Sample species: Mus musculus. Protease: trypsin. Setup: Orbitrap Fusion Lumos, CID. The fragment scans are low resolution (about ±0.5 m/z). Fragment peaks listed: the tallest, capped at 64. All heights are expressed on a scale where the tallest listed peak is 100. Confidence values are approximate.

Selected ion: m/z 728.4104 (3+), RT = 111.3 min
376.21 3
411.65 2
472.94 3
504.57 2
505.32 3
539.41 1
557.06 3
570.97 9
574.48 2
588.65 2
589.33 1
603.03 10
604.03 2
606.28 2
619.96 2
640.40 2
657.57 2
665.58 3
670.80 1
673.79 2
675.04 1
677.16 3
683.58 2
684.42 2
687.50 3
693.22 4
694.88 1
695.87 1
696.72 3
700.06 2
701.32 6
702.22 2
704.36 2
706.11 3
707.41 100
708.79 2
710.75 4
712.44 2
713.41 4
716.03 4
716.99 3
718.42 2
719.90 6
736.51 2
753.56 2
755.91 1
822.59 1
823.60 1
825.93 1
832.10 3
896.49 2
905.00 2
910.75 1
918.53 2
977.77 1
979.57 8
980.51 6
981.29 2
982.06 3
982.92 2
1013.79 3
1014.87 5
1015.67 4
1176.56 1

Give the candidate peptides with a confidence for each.
1. [+229.1629]-C[+57.0215]NM[+15.9949]K[+229.1629]PVPELTYK[+229.1629] (95%)

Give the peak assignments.
y1 (376.21) | b6^2+ (603.03) | y3 (640.40) | b8^2+ (716.03) | y6 (979.57) | y6 M+1 (980.51)

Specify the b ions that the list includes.
b6 and b8.

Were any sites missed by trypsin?
No.

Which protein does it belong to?
Titin (Ttn, A2ASS6), residues 15130 to 15141.

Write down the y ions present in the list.
y1, y3 and y6.